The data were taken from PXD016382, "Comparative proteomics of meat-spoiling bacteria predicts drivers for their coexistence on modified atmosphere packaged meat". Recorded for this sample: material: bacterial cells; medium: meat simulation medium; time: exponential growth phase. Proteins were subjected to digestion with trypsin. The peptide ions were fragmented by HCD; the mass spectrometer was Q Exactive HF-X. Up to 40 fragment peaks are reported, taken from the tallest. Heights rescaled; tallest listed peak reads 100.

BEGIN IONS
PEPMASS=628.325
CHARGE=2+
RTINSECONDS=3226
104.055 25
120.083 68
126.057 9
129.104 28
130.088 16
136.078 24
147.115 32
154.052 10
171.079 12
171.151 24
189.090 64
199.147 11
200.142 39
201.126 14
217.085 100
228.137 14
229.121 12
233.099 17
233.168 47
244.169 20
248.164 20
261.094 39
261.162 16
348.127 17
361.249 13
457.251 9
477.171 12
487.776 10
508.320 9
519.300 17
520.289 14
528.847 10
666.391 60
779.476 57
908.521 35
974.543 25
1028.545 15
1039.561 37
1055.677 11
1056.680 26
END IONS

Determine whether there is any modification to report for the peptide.
Nope.

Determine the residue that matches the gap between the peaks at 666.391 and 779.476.
The difference is 113.085, which corresponds to leucine or isoleucine (L/I), residue mass 113.084.

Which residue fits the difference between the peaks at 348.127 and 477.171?
Gap: 129.044 | Match: glutamate (E) | Residue mass: 129.043

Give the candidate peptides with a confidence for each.
SEMELGTFLTK
Probability correct: 0.99

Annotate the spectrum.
{"y1": 147.115, "y2": 248.164, "y3": 361.249, "y4": 508.320, "y6": 666.391, "y7": 779.476, "y8": 908.521, "y9": 1039.561, "y9^2": 520.289, "b2": 217.085, "b3": 348.127, "b4": 477.171, "y1-H2O": 129.104, "y1-NH3": 130.088, "a2": 189.090, "internal EM-CO": 233.099, "internal FL-CO": 233.168, "internal EM": 261.094, "internal FL": 261.162, "immonium M": 104.055, "immonium F": 120.083}

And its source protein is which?
M24 family metallopeptidase (MX635_10255, A0AAW8RAT1, Carnobacterium divergens), residues 225 to 235 (not unique: other genes encoding it, 1).